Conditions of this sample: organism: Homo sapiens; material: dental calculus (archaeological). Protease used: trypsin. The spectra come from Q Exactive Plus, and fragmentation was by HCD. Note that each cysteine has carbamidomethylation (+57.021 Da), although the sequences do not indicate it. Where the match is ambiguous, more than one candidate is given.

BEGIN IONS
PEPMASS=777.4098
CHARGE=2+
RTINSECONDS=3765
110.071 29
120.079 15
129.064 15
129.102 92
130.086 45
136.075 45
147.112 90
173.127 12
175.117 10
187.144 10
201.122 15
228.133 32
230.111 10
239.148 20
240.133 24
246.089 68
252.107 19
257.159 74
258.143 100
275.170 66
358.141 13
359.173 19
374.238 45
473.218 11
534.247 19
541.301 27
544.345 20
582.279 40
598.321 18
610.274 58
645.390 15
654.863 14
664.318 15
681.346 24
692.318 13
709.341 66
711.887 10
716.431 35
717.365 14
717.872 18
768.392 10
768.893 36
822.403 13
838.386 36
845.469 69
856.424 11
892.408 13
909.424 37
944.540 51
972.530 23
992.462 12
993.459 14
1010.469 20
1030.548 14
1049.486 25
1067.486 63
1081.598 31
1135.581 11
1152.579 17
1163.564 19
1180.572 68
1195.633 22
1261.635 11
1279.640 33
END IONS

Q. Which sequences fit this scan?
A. MNLNHVEATGLVQK
Confidence in the match: almost certain, 99%

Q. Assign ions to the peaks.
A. 110.07 (imm. H), 129.10 (y1-H2O), 130.09 (y1-NH3), 147.11 (y1), 228.13 (int. NL), 230.11 (int. ATG), 246.09 (b2), 252.11 (int. NH), 257.16 (y2-H2O), 258.14 (y2-NH3), 275.17 (y2), 359.17 (b3), 374.24 (y3), 473.22 (b4), 534.25 (b10^2), 541.30 (y10^2), 544.35 (y5), 582.28 (b11-NH3^2), 598.32 (y11^2), 610.27 (b5), 645.39 (y6), 654.86 (y12^2), 681.35 (a6), 692.32 (b6-NH3), 709.34 (b6), 711.89 (y13^2), 716.43 (y7), 768.39 (precursor-H2O^2), 768.89 (precursor-NH3^2), 838.39 (b7), 845.47 (y8), 909.42 (b8), 944.54 (y9), 992.46 (b9-H2O), 993.46 (b9-H2O iso1), 1010.47 (b9), 1049.49 (b10-H2O), 1067.49 (b10), 1081.60 (y10), 1152.58 (a11), 1180.57 (b11), 1195.63 (y11), 1261.64 (b12-H2O), 1279.64 (b12)

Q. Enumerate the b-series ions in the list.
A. b2, b3, b4, b5, b6, b7, b8, b9, b10, b11 and b12.

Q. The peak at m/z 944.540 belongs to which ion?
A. The signal at m/z 944.540 corresponds to y9, namely the last 9 residues (VEATGLVQK), charge 1+.

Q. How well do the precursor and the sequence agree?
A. Expected m/z 777.4089; deviation +1.2 ppm.